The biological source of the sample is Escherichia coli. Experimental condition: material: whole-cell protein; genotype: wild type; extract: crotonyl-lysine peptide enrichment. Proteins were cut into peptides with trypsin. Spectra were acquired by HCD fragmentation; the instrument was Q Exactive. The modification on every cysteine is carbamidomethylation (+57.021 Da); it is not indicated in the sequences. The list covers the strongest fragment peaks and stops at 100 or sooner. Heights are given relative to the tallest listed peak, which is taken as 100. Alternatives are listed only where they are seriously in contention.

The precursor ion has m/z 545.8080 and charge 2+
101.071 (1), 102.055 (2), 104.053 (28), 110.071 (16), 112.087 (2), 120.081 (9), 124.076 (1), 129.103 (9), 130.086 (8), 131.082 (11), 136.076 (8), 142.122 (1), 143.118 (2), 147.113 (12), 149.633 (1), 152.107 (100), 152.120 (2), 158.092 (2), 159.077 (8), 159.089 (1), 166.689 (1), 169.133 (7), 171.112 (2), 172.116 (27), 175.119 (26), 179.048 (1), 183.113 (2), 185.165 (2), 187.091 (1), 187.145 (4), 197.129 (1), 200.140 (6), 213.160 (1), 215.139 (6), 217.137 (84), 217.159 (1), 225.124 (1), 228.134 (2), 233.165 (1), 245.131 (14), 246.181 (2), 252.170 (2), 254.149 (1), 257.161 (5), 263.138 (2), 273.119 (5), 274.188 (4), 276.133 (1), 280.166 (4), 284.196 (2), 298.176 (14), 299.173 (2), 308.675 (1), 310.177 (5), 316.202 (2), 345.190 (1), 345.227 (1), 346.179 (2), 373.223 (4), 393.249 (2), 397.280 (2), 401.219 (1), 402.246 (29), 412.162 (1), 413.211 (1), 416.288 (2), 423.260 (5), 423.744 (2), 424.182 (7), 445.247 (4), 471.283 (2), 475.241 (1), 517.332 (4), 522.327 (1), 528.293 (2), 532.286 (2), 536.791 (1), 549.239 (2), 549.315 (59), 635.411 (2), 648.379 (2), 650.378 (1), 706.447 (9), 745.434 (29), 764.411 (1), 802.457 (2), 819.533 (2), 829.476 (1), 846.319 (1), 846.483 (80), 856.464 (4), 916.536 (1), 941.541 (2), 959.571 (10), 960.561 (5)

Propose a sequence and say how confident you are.
MLTK[+68.0262]FGAVR, probability 99%

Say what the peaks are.
a2	217.137
y7	846.483
y5	549.315
y4	402.246
y6	745.434
imm. M	104.053
y1	175.119
b2	245.131
internal TK[+68.0262]	298.176
y8	959.571
imm. F	120.081
internal LT	215.139
y2-NH3	257.161
y6^2	373.223
internal TK[+68.0262]-H2O	280.166
y2	274.188
internal TK[+68.0262]F	445.247
internal LT-CO	187.145
internal GAV	228.134
b3	346.179
y8-H2O^2	471.283
imm. R-NH3	112.087
y1-NH3	158.092
y5-NH3	532.286
b4-NH3^2	263.138
internal AV	171.112
internal AV-CO	143.118
y7^2	423.744
internal LT-H2O	197.129
b5^2	345.190
internal K[+68.0262]FG	401.219
y3	345.227
internal FGA	276.133
Further peaks fit a co-eluting peptide: SANIALVLYK (2+), giving y1 147.113, b2 159.077, b3 273.119, y2 310.177, y3 423.260, y4 522.327, y5 635.411, y6 706.447, y7 819.533